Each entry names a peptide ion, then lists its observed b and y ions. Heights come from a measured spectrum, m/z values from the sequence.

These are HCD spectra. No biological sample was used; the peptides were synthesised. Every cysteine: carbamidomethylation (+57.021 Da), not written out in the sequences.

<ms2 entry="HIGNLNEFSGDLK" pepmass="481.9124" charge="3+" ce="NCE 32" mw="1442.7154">
<productMz>147.1128 211.6110 251.1503 260.1423 260.1969 308.1717 333.6765 375.2238 389.6957 422.2146 432.2453 519.2773 535.2987 649.3416 666.3457 778.3842 795.3883 909.4312</productMz>
<relInt>21 2 37 2 50 7 1 6 6 100 20 88 44 21 39 20 16 4</relInt>
<annotation>"y1" "b4²⁺" "b2" "y5²⁺" "y2" "b3" "y6²⁺" "y3" "b7²⁺" "b4" "y4" "y5" "b5" "b6" "y6" "b7" "y7" "y8"</annotation>
</ms2>

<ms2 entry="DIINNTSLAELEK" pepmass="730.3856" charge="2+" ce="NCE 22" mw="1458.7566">
<productMz>147.1128 229.1183 276.1554 342.2024 389.2395 456.2453 502.7666 518.2820 559.7880 570.2882 589.3192 616.3301 671.3359 672.8721 702.4033 789.4352 890.4829 942.4891 1004.5259 1071.5317 1118.5688 1184.6157 1231.6528 1313.6583</productMz>
<relInt>7 65 9 35 15 10 1 12 8 11 17 83 14 2 10 36 34 4 39 5 100 3 29 1</relInt>
<annotation>"y1" "b2" "y2" "b3" "y3" "b4" "y9²⁺" "y4" "y10²⁺" "b5" "y5" "y11²⁺" "b6" "y12²⁺" "y6" "y7" "y8" "b9" "y9" "b10" "y10" "b11" "y11" "b12"</annotation>
</ms2>

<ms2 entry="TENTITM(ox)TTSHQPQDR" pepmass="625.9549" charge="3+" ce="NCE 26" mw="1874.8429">
<productMz>175.1190 231.0975 345.1405 446.1881 515.2573 535.2547 559.2722 608.7724 617.2744 643.3158 659.2962 715.8383 766.3621 780.3748 823.3835 867.4067 887.9048 1069.5021 1317.5852</productMz>
<relInt>3 36 5 7 14 5 3 8 5 5 57 33 25 3 100 3 4 3 1</relInt>
<annotation>"y1" "b2" "b3" "b4" "y4" "y9²⁺" "b5" "y10²⁺" "b11²⁺" "y5" "y11²⁺" "y12²⁺" "y13²⁺" "y6" "y14²⁺" "y7" "y15²⁺" "y9" "y11"</annotation>
</ms2>

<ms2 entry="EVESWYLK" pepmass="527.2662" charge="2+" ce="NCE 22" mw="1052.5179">
<productMz>147.1128 229.1183 260.1969 305.1734 348.6894 358.1609 413.2107 423.2602 462.7449 609.3395 696.3715 825.4141 924.4825</productMz>
<relInt>40 20 34 2 2 2 17 66 4 43 100 94 3</relInt>
<annotation>"y1" "b2" "y2" "y4²⁺" "y5²⁺" "b3" "y6²⁺" "y3" "y7²⁺" "y4" "y5" "y6" "y7"</annotation>
</ms2>

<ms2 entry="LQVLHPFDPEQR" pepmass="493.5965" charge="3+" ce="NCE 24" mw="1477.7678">
<productMz>242.1499 265.1401 303.1775 341.2183 444.7141 475.7584 513.2436 529.2729 569.7856 591.3613 619.3198 644.2998 683.3491 888.4210</productMz>
<relInt>29 4 7 4 20 3 17 25 12 5 100 5 40 34</relInt>
<annotation>"b2" "y4²⁺" "y2" "b3" "y7²⁺" "b8²⁺" "y8²⁺" "y4" "y9²⁺" "b5" "y10²⁺" "y5" "y11²⁺" "y7"</annotation>
</ms2>

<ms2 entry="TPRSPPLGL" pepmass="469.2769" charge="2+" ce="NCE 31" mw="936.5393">
<productMz>132.1019 189.1234 199.1077 270.1505 318.6768 355.2088 375.2189 399.2602 403.7296 442.2408 496.3130 539.2936 636.3464 739.4461 749.4304 806.4519 836.4988</productMz>
<relInt>55 84 2 66 40 7 3 5 4 18 7 8 4 5 100 58 3</relInt>
<annotation>"y1" "y2" "b2" "b5²⁺" "b6²⁺" "b3" "b7²⁺" "y4" "b8²⁺" "b4" "y5" "b5" "b6" "y7" "b7" "b8" "y8"</annotation>
</ms2>

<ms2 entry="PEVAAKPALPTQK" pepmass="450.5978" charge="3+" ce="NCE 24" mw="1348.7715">
<productMz>147.1128 227.1026 237.1396 275.1714 298.6738 326.1711 347.2001 376.2191 377.7265 382.7187 397.2082 439.2607 441.7740 468.2453 473.2718 477.2926 487.7871 512.8111 538.3110 562.3453 586.3559 596.3402 602.3402 626.8666 657.3930 754.4457 764.4301 877.5142 882.5407 953.5778 1024.6150</productMz>
<relInt>11 56 5 4 4 26 11 2 100 7 20 20 5 26 59 4 2 23 4 79 18 14 2 45 18 67 2 6 2 2 2</relInt>
<annotation>"y1" "b2" "y4²⁺" "y2" "b6²⁺" "b3" "b7²⁺" "y3" "y7²⁺" "b8²⁺" "b4" "b9²⁺" "y8²⁺" "b5" "y4" "y9²⁺" "b10²⁺" "y10²⁺" "b11²⁺" "y11²⁺" "y5" "b6" "b12²⁺" "y12²⁺" "y6" "y7" "b8" "b9" "y8" "y9" "y10"</annotation>
</ms2>

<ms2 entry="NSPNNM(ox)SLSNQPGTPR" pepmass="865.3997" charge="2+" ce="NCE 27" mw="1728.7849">
<productMz>202.0822 272.1717 373.2194 430.2408 527.2936 655.3522 659.3145 674.2562 764.8622 769.3951 808.3783 856.4272 874.3723 969.5112 1056.5432 1075.4473 1317.6216 1431.6646 1458.6278 1528.7173</productMz>
<relInt>2 19 3 2 44 5 1 3 100 6 8 25 3 5 12 1 4 2 1 2</relInt>
<annotation>"b2" "y2" "y3" "y4" "y5" "y6" "y12²⁺" "b6" "y14²⁺" "y7" "y15²⁺" "y8" "b8" "y9" "y10" "b10" "y12" "y13" "b14" "y14"</annotation>
</ms2>